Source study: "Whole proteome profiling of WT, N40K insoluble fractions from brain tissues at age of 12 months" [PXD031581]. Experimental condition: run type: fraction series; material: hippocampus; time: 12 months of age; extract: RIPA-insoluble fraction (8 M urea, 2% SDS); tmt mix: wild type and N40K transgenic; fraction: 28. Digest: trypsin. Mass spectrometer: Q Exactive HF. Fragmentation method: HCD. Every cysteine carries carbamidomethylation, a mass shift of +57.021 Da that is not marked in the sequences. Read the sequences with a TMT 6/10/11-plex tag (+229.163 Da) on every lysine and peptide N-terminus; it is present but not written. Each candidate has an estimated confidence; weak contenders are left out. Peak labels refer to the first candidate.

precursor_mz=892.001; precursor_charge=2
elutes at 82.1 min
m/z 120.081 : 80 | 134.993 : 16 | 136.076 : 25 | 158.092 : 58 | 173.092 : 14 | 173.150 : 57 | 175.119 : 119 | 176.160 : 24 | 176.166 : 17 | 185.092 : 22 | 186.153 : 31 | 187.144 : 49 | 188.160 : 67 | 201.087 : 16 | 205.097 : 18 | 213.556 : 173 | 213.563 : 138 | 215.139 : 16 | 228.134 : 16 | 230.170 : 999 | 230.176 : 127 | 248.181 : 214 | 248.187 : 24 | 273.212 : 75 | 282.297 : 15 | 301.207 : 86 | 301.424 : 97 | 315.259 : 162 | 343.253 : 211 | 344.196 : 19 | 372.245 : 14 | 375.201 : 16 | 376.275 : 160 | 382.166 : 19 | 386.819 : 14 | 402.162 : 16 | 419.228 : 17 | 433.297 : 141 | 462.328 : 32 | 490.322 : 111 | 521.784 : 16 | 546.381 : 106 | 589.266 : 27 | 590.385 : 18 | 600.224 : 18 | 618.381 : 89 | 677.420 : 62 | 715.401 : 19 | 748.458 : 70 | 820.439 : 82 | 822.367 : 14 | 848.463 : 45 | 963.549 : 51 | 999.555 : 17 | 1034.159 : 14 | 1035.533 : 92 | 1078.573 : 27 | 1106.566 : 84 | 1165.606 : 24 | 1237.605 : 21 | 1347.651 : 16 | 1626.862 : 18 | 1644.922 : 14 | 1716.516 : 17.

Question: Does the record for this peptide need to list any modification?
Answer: No modifications to list.

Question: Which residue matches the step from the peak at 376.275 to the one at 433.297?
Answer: Gap 57.022: glycine (G), residue mass 57.021.

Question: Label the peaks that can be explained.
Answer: y(1) at 376.275 | y(2) at 433.297 | y(3) at 546.381 | y(4) at 677.420 | y(5) at 748.458 | y(7) at 963.549 | y(8) at 1078.573 | y(9) at 1165.606 | b(1) at 343.253 | b(2) at 490.322 | b(3) at 618.381 | b(5) at 820.439 | b(7) at 1035.533 | b(8) at 1106.566 | b(9) at 1237.605 | a(1) at 315.259 | a(2) at 462.328 | a(3) at 590.385 | int DTNA at 402.162 | Imm-F at 120.081 | intact tag at 230.170

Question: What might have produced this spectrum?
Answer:
  LFQSDTNAMLGK (fairly confident)

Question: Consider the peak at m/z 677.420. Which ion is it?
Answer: m/z 677.420: y(4), the last 4 residues (MLGK), charge 1+.

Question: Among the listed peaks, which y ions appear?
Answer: y1, y2, y3, y4, y5, y7, y8 and y9.

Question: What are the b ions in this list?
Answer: b1, b2, b3, b5, b7, b8 and b9.